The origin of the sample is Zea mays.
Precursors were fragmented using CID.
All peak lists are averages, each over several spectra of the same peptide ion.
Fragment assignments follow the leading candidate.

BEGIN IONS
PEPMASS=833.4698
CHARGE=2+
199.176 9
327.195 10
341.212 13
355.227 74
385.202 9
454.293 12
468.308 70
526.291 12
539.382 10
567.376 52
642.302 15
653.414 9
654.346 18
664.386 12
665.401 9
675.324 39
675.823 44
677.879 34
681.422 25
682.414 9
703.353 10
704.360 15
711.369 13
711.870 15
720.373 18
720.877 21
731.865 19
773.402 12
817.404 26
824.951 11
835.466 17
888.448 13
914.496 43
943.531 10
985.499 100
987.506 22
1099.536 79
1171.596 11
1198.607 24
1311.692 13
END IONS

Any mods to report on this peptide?
No, none.

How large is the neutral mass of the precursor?
From (m/z − 1.00728) × 2 we get 1664.925 Da.

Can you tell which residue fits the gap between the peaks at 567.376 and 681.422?
The distance between the peaks is 114.046, which fits the residue mass of asparagine (N), 114.043.

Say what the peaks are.
y5	526.29
y6	654.35
y7	817.40
y8	888.45
y9	985.50
y10	1099.54
y11	1198.61
y12	1311.69
y13(2+)	720.37
b3	355.23
b4	468.31
b5	567.38
b6	681.42
y13-18(2+)	711.37
y13-17(2+)	711.87
b6-17	664.39
a2	199.18
a5	539.38
precursor-17(2+)	824.95
internal-LVN	327.20
internal-QLV	341.21
internal-LQLV	454.29
b6-17 isotope	665.40
b6 isotope	682.41
y13(2+) isotope	720.88

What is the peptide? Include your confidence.
- LLQLVNPAYQSLLGH, probability 99%

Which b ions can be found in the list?
b3, b4, b5 and b6.

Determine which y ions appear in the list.
y5, y6, y7, y8, y9, y10, y11, y12 and y13.

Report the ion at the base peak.
You are looking at y9 at m/z 985.499, which corresponds to the last 9 residues (PAYQSLLGH), charge 1+.